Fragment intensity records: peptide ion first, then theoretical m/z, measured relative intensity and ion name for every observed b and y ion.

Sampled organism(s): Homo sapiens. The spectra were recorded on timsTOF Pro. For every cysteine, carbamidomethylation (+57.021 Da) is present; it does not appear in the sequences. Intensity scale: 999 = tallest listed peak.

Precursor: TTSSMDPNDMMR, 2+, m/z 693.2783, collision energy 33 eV
437.200	720	y3
623.234	558	b6
763.323	999	y6
878.349	488	y7
949.357	581	b9
1009.390	569	y8
1096.422	709	y9
1183.454	105	y10

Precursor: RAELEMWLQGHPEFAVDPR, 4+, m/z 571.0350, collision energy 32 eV
272.172	999	y2
357.188	786	b3
417.211	151	y7^2
470.272	544	b4
486.267	530	y4
515.263	312	b8^2
534.267	189	y9^2
557.304	478	y5
562.778	597	y10^2
599.315	582	b5
676.332	246	b11^2
683.349	497	y12^2
704.373	355	y6
730.355	819	b6
776.389	455	y13^2
833.415	455	y7
898.433	270	b15^2
916.435	303	b7
930.468	402	y8
1027.494	166	y17^2
1214.599	137	b10
1252.607	606	y11

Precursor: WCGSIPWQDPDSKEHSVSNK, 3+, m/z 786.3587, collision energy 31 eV
347.117	468	b2
348.188	468	y3
404.139	348	b3
464.746	480	y8^2
491.171	247	b4
508.262	651	y9^2
604.255	999	b5
614.302	367	y11^2
671.347	57	y6
671.815	196	y12^2
800.390	373	y7
828.884	778	y14^2
877.411	500	y15^2
933.953	531	y16^2
1005.979	645	y18^2
1085.995	461	y19^2
1130.472	379	b9
1227.596	392	y11

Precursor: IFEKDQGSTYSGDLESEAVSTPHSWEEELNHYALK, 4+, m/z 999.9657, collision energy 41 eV
260.197	601	y2
261.160	447	b2
429.745	999	y7^2
494.297	349	y4
628.793	538	b11^2
633.324	412	b5
714.818	685	b13^2
745.399	412	y6
761.383	154	b6
771.360	866	b14^2
818.404	168	b7
835.881	782	b15^2
876.921	894	y14^2
879.397	405	b16^2
905.436	433	b8
927.444	426	y15^2
943.918	419	b17^2
970.961	517	y16^2
1006.484	657	b9
1020.495	545	y17^2
1056.013	657	y18^2
1116.568	363	y9
1120.535	859	y19^2
1164.051	615	y20^2
1169.547	280	b10
1171.537	391	b22^2
1228.572	307	y21^2
1245.611	489	y10
1256.579	265	b11
1285.114	447	y22^2
1428.628	713	b13

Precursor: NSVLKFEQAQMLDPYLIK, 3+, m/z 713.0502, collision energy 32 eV
301.151	831	b3
509.272	999	b9^2
633.397	662	y5
689.398	674	b6
748.424	359	y6
818.441	550	b7
861.508	225	y7
946.499	662	b8
968.534	606	y16^2
1017.536	831	b9

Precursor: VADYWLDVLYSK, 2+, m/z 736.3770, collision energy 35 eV
234.145	627	y2
286.140	766	b3
449.203	335	b4
510.292	372	y4
609.361	525	y5
635.282	685	b5
724.388	999	y6
837.472	569	y7
962.462	306	b8
1023.551	613	y8
1301.641	460	y10

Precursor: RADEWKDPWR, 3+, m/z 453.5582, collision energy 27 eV
343.172	235	b3
351.190	270	y5^2
361.198	232	y2
444.230	337	y6^2
451.212	320	b7^2
458.251	999	y3
472.215	288	b4
499.738	195	b8^2
573.278	279	y4
658.294	203	b5
701.373	165	y5
786.389	154	b6
887.452	192	y6
901.416	157	b7

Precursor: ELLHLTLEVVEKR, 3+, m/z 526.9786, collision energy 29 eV
432.257	470	y3
531.325	842	y4
543.830	507	y9^2
606.361	999	b5
612.359	515	y10^2
630.393	358	y5
668.901	671	y11^2
707.409	485	b6
759.436	827	y6
820.493	432	b7
872.520	276	y7

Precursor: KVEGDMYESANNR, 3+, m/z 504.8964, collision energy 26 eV
228.171	306	b2
281.141	369	y5^2
289.162	251	y2
357.213	73	b3
403.205	793	y3
414.235	182	b4
427.194	502	y7^2
474.242	297	y4
529.262	457	b5
561.274	999	y5
660.302	418	b6
690.317	778	y6
823.365	242	b7
853.380	291	y7
952.408	139	b8